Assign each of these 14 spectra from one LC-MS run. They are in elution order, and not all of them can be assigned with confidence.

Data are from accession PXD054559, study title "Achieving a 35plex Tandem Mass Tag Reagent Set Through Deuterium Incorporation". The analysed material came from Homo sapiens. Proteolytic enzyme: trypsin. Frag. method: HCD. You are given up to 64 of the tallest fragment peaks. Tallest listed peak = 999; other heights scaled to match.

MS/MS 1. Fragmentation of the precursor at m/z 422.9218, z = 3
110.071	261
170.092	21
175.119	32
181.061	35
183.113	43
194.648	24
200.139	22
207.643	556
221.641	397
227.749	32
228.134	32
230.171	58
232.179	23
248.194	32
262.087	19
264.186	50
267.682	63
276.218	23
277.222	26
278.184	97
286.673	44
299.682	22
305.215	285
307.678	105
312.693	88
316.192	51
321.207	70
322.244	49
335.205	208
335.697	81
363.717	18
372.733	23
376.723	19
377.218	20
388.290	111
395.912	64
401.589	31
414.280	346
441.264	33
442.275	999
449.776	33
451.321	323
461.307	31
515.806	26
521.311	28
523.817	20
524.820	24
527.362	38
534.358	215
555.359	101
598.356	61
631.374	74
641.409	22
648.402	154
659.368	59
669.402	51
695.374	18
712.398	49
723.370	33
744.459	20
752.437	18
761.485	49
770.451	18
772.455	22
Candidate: [TMTpro]-HLNT[Dehydrated]INIR
Probability: 0.60
What each peak is: Imm-H at 110.07, y1 at 175.12, internal-LN-CO at 200.14, b1++ at 221.64, internal-LN at 228.13, b2++ at 278.18, tag ion at 305.22, b3++ at 335.21, b4++ at 376.72, a1 at 414.28, b1 at 442.28, a2 at 527.36, b2 at 555.36, a3 at 641.41, b3 at 669.40, b4 at 752.44

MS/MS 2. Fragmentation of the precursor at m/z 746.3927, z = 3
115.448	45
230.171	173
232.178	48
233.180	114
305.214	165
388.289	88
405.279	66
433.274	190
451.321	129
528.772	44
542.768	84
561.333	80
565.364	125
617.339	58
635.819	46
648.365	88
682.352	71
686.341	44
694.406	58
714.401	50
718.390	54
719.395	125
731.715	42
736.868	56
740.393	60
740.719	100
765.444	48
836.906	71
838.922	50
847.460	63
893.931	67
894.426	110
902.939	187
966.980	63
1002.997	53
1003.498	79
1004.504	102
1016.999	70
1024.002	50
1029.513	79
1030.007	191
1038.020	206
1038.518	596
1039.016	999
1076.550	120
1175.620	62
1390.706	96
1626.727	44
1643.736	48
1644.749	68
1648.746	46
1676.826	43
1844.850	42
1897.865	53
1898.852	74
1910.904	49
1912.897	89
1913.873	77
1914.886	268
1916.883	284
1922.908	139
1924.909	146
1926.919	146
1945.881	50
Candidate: none found

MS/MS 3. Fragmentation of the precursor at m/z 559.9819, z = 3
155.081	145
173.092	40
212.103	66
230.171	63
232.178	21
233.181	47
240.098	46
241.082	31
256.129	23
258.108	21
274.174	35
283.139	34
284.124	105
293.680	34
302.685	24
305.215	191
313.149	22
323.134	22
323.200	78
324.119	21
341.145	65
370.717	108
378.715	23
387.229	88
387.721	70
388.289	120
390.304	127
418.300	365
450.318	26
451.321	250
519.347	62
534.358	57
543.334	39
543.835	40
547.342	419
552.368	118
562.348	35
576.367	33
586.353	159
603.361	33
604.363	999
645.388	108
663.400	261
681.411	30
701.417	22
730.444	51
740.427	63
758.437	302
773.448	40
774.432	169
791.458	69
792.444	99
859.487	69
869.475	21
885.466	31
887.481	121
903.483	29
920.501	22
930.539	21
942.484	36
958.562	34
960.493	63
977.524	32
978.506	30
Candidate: unassigned

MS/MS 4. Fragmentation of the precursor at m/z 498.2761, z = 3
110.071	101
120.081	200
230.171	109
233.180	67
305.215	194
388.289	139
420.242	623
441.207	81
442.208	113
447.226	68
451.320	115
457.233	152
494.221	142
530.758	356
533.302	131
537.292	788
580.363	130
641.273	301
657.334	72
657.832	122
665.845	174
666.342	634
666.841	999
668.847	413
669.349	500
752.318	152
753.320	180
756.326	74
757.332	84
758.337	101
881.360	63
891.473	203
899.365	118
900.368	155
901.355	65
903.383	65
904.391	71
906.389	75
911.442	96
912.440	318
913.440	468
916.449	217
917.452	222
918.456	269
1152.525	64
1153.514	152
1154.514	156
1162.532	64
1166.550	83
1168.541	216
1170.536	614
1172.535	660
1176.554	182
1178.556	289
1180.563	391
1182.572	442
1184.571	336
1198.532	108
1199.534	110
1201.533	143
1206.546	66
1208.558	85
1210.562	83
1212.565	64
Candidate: no peptide assigned

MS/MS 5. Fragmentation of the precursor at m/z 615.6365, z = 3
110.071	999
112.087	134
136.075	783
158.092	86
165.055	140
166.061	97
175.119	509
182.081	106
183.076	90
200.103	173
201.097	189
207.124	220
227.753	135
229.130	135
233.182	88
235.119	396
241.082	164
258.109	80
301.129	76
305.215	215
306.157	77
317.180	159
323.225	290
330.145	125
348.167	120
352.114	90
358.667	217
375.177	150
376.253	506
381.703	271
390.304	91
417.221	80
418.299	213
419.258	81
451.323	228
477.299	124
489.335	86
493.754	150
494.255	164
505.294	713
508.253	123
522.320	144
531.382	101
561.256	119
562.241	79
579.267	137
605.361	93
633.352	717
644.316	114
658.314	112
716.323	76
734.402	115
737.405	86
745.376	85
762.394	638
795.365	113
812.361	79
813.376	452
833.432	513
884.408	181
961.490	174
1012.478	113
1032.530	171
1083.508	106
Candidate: [TMTpro]-AEQEAQAPHWW[Dioxidation]R
Probability: 0.50
Lower-ranked matches: [TMTpro]-AEQEAQAPHW[Dioxidation]WR (0.40)
Too few site-determining ions to place the modification firmly.
Protein match: Large ribosomal subunit protein mL38 (MRPL38, Q96DV4)
What each peak is under the best match: Imm-H at 110.07, Imm-R-NH3 at 112.09, y1-NH3 at 158.09, y1 at 175.12, internal-AQ at 200.10, internal-PH-CO at 207.12, internal-PH at 235.12, internal-EQ at 258.11, tag ion at 305.22, internal-APH at 306.16, y4++ at 358.67, y2-H2O at 375.18, b1 at 376.25, a2 at 477.30, b2 at 505.29, y3-H2O at 561.26, y3-NH3 at 562.24, y3 at 579.27, a3 at 605.36, b3 at 633.35, y4 at 716.32, a4 at 734.40, b4-NH3 at 745.38, b4 at 762.39, y5 at 813.38, b5 at 833.43, y6 at 884.41, b6 at 961.49, y7 at 1012.48, b7 at 1032.53, y8 at 1083.51

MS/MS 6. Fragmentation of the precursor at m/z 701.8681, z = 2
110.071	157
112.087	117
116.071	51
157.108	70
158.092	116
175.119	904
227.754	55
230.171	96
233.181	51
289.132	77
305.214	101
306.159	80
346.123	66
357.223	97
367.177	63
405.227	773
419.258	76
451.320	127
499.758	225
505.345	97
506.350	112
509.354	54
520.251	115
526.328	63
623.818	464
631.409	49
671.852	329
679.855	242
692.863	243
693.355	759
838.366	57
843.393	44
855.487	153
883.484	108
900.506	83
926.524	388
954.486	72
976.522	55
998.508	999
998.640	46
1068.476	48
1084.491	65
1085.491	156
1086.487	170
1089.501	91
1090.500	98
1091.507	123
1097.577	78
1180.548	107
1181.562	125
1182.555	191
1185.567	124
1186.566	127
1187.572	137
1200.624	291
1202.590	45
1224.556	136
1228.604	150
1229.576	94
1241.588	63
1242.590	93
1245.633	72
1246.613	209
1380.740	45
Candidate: [TMTpro]-NLVTEDVMR + a sodium ion in place of a proton (+21.982 Da) (site open)
Probability: 0.90
Protein match: Glucose-6-phosphate isomerase (GPI, P06744)
What each peak is: Imm-R-NH3 at 112.09, y1-H2O at 157.11, y1-NH3 at 158.09, y1 at 175.12, y2-NH3 at 289.13, tag ion at 305.21, y2 at 306.16, y3 at 405.23, b1 at 419.26, y4 at 520.25, b3 at 631.41, p-H2O++ at 692.86, p-NH3++ at 693.36, a5 at 855.49, b5 at 883.48, b6 at 998.51, b7 at 1097.58, a8 at 1200.62, b8 at 1228.60

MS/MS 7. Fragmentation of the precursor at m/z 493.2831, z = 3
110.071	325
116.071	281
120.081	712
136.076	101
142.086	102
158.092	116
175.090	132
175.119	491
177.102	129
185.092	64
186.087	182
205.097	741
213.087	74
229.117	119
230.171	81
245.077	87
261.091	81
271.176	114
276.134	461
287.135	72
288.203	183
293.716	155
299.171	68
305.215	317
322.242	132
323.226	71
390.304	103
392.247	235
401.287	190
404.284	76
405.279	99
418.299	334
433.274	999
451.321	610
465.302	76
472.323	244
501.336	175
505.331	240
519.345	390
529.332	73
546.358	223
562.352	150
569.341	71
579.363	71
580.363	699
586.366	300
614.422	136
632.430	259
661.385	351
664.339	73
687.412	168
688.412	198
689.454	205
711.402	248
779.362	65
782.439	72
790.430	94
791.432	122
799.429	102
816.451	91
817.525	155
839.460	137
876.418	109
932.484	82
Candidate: [TMTpro]-QLDETNALLR with an M+1 precursor
Probability: 0.99
Calculated monoisotopic mass: 1475.8268 Da
Protein match: Rho-associated protein kinase 2 (ROCK2, O75116)
Stretches of unproven order: none
What each peak is: y1-NH3 at 158.09, y1 at 175.12, y2-NH3 at 271.18, internal-TNA at 287.14, y2 at 288.20, internal-NAL at 299.17, tag ion at 305.22, y3 at 401.29, a1 at 405.28, b1 at 433.27, y4 at 472.32, b2-NH3 at 529.33, b2 at 546.36, y5-NH3 at 569.34, y5 at 586.37, b3 at 661.39, y6 at 687.41, y6 M+1 at 688.41, b4 at 790.43, b4 M+1 at 791.43, y7-NH3 at 799.43, y7 at 816.45

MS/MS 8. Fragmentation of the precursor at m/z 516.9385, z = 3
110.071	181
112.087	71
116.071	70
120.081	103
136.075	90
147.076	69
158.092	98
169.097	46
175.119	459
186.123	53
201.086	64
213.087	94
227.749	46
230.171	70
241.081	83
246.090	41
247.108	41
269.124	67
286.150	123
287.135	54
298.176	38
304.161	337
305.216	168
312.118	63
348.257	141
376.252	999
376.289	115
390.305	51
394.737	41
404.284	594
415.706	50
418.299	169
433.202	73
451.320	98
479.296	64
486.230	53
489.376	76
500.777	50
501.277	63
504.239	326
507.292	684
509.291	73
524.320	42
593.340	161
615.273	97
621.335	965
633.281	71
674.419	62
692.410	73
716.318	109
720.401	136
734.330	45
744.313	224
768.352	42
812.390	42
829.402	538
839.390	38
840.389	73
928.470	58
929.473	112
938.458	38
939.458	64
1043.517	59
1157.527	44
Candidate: none found

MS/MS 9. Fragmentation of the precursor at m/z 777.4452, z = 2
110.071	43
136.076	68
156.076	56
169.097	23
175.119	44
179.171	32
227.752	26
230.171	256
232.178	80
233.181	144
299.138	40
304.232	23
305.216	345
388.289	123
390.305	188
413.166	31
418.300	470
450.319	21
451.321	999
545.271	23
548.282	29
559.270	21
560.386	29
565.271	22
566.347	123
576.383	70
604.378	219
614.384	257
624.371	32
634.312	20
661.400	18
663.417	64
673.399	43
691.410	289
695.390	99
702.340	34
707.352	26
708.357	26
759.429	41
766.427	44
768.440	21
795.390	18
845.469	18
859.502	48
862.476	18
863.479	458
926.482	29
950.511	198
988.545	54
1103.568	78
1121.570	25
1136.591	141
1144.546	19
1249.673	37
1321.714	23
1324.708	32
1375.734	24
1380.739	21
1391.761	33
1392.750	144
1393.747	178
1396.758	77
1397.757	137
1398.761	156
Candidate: [TMTpro]-LWSPAEDK[TMTpro]
Probability: 0.99
Calculated monoisotopic mass: 1552.8746 Da
Precursor error: +0.8 ppm
Protein match: Notchless protein homolog 1 (NLE1, Q9NVX2)
Stretches of unproven order: none
What each peak is: internal-PA at 169.10, tag ion at 305.22, a1 at 390.31, internal-PAED at 413.17, b1 at 418.30, y1 at 451.32, y2 at 566.35, a2 at 576.38, b2 at 604.38, a3 at 663.42, b3-H2O at 673.40, b3 at 691.41, y3 at 695.39, y4 at 766.43, p-H2O++ at 768.44, y5-H2O at 845.47, b5 at 859.50, y5 at 863.48, y6 at 950.51, b6 at 988.55, b7 at 1103.57, y7 at 1136.59

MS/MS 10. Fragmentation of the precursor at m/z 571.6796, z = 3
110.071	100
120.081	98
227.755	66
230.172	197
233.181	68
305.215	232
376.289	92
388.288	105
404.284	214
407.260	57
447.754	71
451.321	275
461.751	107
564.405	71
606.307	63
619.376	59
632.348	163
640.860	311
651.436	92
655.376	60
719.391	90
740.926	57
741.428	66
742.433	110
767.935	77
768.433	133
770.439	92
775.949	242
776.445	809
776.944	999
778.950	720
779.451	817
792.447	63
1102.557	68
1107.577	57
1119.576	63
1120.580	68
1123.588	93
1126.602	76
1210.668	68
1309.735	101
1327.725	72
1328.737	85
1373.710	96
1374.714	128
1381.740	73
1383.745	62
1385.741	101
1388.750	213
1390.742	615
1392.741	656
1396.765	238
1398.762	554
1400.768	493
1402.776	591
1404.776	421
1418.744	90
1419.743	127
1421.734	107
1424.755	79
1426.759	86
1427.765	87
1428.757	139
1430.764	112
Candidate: unassigned

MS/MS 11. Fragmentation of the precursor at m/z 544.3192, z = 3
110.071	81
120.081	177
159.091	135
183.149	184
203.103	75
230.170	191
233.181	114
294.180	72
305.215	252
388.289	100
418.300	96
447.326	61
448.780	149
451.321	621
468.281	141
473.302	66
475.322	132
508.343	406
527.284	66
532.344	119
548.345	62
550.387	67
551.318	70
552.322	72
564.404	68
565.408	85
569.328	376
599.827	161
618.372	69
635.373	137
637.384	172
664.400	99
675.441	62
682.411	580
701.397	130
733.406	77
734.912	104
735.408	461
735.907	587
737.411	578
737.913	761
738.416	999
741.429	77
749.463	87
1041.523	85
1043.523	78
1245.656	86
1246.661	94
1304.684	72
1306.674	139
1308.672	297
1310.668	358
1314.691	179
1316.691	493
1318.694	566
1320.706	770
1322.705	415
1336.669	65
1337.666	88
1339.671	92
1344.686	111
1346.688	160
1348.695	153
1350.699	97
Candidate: no confident match

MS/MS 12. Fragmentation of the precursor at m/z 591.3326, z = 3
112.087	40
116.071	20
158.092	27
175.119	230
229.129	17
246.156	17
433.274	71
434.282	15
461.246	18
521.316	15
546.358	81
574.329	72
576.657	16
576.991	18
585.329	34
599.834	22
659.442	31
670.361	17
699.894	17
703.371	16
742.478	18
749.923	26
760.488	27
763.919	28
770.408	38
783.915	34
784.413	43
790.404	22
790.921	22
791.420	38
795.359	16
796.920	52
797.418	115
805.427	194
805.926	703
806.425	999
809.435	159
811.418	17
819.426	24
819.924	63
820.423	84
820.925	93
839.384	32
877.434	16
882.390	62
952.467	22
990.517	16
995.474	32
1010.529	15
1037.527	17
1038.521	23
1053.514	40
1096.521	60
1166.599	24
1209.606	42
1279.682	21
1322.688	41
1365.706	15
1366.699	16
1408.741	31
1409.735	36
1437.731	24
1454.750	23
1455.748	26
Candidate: no peptide assigned

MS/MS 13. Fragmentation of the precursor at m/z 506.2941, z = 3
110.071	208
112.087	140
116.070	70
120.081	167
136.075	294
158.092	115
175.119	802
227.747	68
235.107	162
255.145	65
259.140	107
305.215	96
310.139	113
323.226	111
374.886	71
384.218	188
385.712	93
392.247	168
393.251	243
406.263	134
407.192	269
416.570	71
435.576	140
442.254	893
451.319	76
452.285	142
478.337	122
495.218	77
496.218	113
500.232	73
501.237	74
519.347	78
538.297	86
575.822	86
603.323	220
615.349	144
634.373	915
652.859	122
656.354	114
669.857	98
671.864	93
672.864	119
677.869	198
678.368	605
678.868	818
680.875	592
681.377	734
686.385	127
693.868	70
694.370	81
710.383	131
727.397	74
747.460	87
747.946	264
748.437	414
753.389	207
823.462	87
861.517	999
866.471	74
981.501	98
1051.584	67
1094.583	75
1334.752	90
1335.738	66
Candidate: [TMTpro]-TLDLPIYVTR with a sodium ion in place of a proton (+21.982 Da) (unlocalised)
Probability: 0.90
Protein match: Coatomer subunit alpha (COPA, P53621)
What each peak is: Imm-R-NH3 at 112.09, Imm-Y at 136.08, y1-NH3 at 158.09, y1 at 175.12, y2-NH3 at 259.14, tag ion at 305.22, b1 at 406.26, b2 at 519.35, y4 at 538.30, b3 at 656.35, y6 at 748.44, y7 at 861.52, y8-NH3 at 981.50, y9-NH3 at 1094.58

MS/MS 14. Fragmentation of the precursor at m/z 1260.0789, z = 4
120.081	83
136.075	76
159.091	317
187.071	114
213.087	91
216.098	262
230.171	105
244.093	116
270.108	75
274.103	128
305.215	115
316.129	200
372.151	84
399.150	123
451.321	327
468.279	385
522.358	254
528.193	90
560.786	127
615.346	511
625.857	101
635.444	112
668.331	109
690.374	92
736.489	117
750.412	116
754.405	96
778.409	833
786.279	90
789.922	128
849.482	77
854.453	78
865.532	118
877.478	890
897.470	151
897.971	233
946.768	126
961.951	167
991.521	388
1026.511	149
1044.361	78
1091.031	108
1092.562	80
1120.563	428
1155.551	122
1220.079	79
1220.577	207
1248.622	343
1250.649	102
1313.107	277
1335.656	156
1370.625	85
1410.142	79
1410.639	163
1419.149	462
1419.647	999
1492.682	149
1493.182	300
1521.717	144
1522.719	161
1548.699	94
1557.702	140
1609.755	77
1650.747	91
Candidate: [TMTpro]-YFYVNEQSGESQWEFPDGEEEEEESQAQENRDETLAK[TMTpro] with an M+2 precursor
Probability: 0.99
Calculated monoisotopic mass: 5034.2725 Da
Protein match: Formin-binding protein 4 (FNBP4, Q8N3X1)
Stretches of unproven order: G9-E10, S11-E14, G18-E19, S25-Q26, N30-D32
What each peak is: Imm-F at 120.08, Imm-Y at 136.08, Imm-W at 159.09, internal-GE at 187.07, internal-PD at 213.09, internal-QS at 216.10, internal-NE at 244.09, internal-PDG at 270.11, internal-SGE at 274.10, tag ion at 305.22, internal-WE at 316.13, internal-NEQ at 372.15, internal-PDGE at 399.15, y1 at 451.32, b1 at 468.28, y2 at 522.36, internal-PDGEE at 528.19, b2 at 615.35, y8++ at 625.86, y3 at 635.44, y9++ at 690.37, y4 at 736.49, a3 at 750.41, y10++ at 754.41, b3 at 778.41, y11++ at 789.92, a4 at 849.48, y5 at 865.53, b4 at 877.48, y13++ at 897.47, y13++ M+1 at 897.97, b5 at 991.52, y15++ at 1026.51, y16++ at 1091.03, a6 at 1092.56, b6 at 1120.56, y17++ at 1155.55, y18++ at 1220.08, y18++ M+1 at 1220.58, b7 at 1248.62, y20++ at 1313.11, b8 at 1335.66, y21++ at 1370.63, y22-H2O++ at 1410.14, y22-NH3++ at 1410.64, y22++ at 1419.15, y22++ M+1 at 1419.65, y23++ at 1492.68, y23++ M+1 at 1493.18, b10 at 1521.72, b10 M+1 at 1522.72, y24-NH3++ at 1548.70